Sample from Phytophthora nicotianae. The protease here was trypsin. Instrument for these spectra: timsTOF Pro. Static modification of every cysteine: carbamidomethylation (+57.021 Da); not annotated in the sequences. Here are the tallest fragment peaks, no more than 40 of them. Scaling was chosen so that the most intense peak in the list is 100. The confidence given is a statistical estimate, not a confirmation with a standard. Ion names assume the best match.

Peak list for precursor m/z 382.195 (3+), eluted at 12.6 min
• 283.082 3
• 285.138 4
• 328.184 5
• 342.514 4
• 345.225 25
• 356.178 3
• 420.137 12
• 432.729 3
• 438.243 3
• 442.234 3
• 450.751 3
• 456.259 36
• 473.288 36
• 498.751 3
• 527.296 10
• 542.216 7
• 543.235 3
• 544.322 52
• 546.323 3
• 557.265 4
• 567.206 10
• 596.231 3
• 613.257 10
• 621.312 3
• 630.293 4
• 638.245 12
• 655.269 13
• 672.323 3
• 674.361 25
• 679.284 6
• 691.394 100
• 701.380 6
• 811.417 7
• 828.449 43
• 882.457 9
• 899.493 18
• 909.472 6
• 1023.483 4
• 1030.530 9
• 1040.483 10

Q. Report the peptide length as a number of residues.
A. 10 amino acid residues.

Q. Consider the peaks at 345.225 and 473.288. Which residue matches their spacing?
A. The interval measures 128.063 and matches glutamine (Q), residue mass 128.059.

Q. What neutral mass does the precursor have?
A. 1143.563 Da, found by subtracting 1.00728 from the m/z and multiplying the difference by 3.

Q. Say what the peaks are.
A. 345.225 = y3 +GIR | 473.288 = y4 +Q | 544.322 = y5 +A | 691.394 = y6 +F | 828.449 = y7 +H | 899.493 = y8 +A | 1030.530 = y9 +M | 456.259 = y4-NH3 | 527.296 = y5-NH3 | 674.361 = y6-NH3 | 811.417 = y7-NH3 | 882.457 = y8-NH3 | 655.269 = b6-NH3 | 285.138 = int(HF)

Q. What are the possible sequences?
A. NMAHFAQGIR
Confidence in the match: high
Other possibilities: n/a